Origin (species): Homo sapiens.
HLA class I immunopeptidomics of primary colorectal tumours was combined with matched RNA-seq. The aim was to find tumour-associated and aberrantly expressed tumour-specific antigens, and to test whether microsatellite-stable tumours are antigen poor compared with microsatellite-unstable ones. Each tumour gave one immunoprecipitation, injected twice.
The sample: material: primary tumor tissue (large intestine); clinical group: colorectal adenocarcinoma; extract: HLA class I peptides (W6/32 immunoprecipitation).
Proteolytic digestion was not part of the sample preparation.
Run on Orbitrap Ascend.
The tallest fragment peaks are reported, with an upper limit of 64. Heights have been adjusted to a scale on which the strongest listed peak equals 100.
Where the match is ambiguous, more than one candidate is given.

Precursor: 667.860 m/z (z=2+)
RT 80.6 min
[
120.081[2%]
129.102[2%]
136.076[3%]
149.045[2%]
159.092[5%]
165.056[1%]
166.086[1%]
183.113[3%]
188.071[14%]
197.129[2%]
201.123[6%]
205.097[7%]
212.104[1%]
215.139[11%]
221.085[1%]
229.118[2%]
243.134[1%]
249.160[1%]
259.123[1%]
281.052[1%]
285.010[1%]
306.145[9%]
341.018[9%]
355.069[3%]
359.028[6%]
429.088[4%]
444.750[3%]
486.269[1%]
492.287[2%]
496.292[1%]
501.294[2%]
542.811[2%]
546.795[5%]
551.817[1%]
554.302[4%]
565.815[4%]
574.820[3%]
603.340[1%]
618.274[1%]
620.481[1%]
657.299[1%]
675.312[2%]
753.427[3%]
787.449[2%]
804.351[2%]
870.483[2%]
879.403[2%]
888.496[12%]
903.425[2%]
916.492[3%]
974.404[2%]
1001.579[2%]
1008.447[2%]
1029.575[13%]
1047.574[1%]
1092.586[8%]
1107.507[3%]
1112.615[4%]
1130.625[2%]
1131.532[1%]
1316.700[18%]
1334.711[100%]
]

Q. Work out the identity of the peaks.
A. 136.076 -> imm(Y), 159.092 -> imm(W), 205.097 -> y(1), 215.139 -> a(2), 243.134 -> b(2), 306.145 -> y(2), 496.292 -> b(4), 546.795 -> y(8)++, 565.815 -> b(9)++, 603.340 -> y(9)++, 753.427 -> b(6), 787.449 -> int. PREKYL, 888.496 -> a(7), 916.492 -> b(7), 1001.579 -> a(8), 1029.575 -> b(8), 1092.586 -> y(8), 1112.615 -> b(9)-H2O, 1130.625 -> b(9), 1334.711 -> parent

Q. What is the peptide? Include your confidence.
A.
1. ELPREKYLTW 0.99